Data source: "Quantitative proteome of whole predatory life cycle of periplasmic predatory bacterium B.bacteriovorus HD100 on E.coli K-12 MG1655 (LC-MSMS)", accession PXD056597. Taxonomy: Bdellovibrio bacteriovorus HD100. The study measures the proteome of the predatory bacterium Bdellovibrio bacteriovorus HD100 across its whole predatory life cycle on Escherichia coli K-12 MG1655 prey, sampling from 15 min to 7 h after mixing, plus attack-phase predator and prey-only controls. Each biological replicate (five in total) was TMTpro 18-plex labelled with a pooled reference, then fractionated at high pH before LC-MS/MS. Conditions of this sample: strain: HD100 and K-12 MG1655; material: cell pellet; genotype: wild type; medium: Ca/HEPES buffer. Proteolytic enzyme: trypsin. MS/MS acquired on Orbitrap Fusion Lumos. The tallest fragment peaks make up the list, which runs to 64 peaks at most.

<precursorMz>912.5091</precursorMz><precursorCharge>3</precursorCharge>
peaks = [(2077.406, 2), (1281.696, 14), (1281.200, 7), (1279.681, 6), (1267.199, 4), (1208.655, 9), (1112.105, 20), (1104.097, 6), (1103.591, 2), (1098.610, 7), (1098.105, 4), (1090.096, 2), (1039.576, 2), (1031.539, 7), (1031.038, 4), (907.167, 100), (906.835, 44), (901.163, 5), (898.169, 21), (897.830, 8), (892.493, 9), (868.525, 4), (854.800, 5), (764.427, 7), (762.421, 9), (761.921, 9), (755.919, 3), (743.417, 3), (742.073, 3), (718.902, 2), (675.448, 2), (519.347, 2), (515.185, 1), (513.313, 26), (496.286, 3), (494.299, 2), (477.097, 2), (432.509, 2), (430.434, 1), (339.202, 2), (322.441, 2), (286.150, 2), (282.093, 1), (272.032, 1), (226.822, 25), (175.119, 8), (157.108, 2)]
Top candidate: [+304.2071]-TIRPNTPESARPNEILEPLQR, high
PTMs: a TMTpro tag on the N-terminus | Formula: C112[13C]7H200N34[15N]2O37 | Monoisotopic mass: 2734.5051 Da | Precursor mass error: +0.1 ppm | Share of listed intensity explained: 71% | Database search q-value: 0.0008 | From protein: Fimbrial assembly protein (pilP, Q6MPI7) | Residues: 131-151 | Taxon: Bdellovibrio bacteriovorus | Order taken from the database: T1-I2, P4-T6, P7-E8, S9-R11, P12-E14, I15-E17, P18-Q20
Peak identities: 175.12 y1 | 513.31 y4 | 868.53 y7 | 1208.66 y10 | 761.92 y13(2+) | 1031.04 y18(2+) | 519.35 b2 | 675.45 b3 | 494.30 b6(2+) | 764.43 b11(2+) | 1112.11 b17(2+) | 1281.20 b20(2+) | 157.11 y1-H2O | 286.15 y2-NH3 | 496.29 y4-NH3 | 755.92 b11-NH3(2+) | 1103.59 b17-NH3(2+) | 906.84 precursor-NH3(3+) | 339.20 int(PLQ) | 762.42 y13(2+) 13C | 907.17 precursor-NH3(3+) 13C | 1031.54 y18(2+) 13C | 1104.10 b17-NH3(2+) 13C | 1281.70 b20(2+) 13C